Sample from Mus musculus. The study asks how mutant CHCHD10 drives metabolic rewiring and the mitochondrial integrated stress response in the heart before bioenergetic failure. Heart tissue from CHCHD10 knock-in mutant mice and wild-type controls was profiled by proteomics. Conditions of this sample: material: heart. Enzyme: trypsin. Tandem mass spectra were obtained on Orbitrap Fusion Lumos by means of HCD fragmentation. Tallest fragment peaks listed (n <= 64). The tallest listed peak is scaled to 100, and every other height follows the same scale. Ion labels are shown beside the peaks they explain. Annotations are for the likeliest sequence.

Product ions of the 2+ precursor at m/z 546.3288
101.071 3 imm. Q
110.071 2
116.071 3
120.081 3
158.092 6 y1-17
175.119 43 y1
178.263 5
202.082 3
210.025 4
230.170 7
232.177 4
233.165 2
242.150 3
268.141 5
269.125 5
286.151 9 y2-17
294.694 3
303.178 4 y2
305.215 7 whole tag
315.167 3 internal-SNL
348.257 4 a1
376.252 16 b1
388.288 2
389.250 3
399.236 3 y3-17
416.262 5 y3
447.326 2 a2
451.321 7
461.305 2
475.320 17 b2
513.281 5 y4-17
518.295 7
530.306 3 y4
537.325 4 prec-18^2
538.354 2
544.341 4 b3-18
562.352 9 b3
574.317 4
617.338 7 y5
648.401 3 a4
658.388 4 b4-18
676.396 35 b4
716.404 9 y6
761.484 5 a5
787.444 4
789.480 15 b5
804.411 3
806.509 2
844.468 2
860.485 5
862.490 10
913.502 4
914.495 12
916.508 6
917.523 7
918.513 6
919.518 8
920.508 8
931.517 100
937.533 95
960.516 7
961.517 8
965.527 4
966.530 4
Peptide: [TMTpro]-AVSNLQR (prob. 0.99)
Matched intensity: 38%
Backbone bonds with an ion: 6 of 6
Source protein: LIM and senescent cell antigen-like-containing domain protein (Lims1, Q9D7B2)
Residues: 37-43
Residues the ladder does not order: none